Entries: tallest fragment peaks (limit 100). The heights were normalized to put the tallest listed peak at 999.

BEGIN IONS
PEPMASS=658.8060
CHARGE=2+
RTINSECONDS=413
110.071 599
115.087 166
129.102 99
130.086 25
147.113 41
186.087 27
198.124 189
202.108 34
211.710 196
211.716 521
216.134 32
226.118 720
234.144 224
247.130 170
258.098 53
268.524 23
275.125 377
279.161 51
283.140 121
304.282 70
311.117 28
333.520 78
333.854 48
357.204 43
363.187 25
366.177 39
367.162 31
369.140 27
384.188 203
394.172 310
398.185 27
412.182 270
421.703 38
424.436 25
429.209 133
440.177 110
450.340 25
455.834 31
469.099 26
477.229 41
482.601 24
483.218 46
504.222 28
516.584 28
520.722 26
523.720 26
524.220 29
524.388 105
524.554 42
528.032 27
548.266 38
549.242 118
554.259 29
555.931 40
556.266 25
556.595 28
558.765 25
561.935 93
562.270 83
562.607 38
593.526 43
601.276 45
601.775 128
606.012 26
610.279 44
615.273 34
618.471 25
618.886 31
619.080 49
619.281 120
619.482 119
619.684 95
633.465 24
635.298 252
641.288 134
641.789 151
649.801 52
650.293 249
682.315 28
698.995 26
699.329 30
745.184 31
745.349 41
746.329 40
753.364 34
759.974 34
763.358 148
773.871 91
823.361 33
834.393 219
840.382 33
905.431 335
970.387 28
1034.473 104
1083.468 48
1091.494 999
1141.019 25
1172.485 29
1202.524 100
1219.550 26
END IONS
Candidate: PQGEAAQSANESK (0.99)
PTMs: none; Chemical formula: C52H85N17O23; Theoretical neutral mass: 1315.6004 Da; Matched intensity: 51%; Bonds covered: 12 of 12; Source protein: Ligand-dependent corepressor (LCOR, Q96JN0); Residues: 419-431; Species: Homo sapiens; Precursor neutral mass: 1315.597 Da; Stretches of unproven order: none
Matched peaks: 129.102 [y1-H2O+], 130.086 [y1-NH3+], 147.113 [y1+], 186.087 [QG internal], 198.124 [a2+], 216.134 [y2-H2O+], 226.118 [b2+], 234.144 [y2+], 283.140 [b3+], 363.187 [y3+], 384.188 [a4+], 394.172 [b4-H2O+], 412.182 [b4+], 477.229 [y4+], 483.218 [b5+], 548.266 [y5+], 554.259 [b6+], 601.276 [y12-H2O++], 610.279 [y12++], 635.298 [y6+], 649.801 [prec-H2O++], 650.293 [prec-NH3++], 682.315 [b7+], 745.349 [y7-H2O+], 746.329 [y7-NH3+], 763.358 [y7+], 823.361 [b9-NH3+], 834.393 [y8+], 840.382 [b9+], 905.431 [y9+], 1034.473 [y10+], 1083.468 [b11+], 1091.494 [y11+], 1202.524 [y12-NH3+], 1219.550 [y12+]

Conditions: Sample origin: Homo sapiens. The sample: strain: U2OS; material: cells; extract: SUMO-modified peptides enriched; method: Q Exactive HF, unfractionated; fraction: unfractionated. The technique used to fragment the peptides was HCD.